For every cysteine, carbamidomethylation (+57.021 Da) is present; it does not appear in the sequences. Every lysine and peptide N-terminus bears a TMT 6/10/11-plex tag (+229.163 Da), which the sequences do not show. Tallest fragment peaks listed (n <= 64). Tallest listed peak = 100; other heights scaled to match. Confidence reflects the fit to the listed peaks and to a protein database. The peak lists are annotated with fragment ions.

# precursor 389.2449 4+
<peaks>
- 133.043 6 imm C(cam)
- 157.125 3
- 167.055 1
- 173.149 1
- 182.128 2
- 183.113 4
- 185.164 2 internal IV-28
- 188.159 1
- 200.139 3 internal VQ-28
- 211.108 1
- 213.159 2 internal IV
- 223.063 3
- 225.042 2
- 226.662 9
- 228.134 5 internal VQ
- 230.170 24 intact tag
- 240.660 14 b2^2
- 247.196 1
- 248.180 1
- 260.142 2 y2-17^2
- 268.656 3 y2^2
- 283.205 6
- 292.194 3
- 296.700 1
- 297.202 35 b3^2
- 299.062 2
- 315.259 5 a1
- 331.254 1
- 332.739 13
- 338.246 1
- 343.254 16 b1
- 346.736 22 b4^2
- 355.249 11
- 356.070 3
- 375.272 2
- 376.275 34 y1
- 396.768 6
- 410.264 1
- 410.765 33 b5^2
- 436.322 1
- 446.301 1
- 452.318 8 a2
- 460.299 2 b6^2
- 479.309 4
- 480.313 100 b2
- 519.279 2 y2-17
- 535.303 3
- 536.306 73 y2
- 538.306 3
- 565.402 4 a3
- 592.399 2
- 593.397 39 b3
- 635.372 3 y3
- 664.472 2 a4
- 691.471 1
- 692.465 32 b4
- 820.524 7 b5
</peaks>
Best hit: LHIVQVVCK, probability 0.99
Modified residues: only the fixed ones
Theoretical neutral mass: 1552.9529 Da
Error: -1.5 ppm
Cleavages seen: 8 of 8
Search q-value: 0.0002
Precursor neutral mass: 1552.950 Da
Residues the ladder does not order: none

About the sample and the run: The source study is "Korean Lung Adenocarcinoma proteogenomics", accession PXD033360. The sample originates from Homo sapiens. Experimental condition: material: lung tissue; clinical group: never-smoker lung adenocarcinoma without EGFR or ALK alteration; extract: tryptic peptides, high-pH reversed-phase fraction, global proteome; fraction: 4. The proteins had been digested by trypsin. Instrument used: Q Exactive. Fragmentation used: HCD.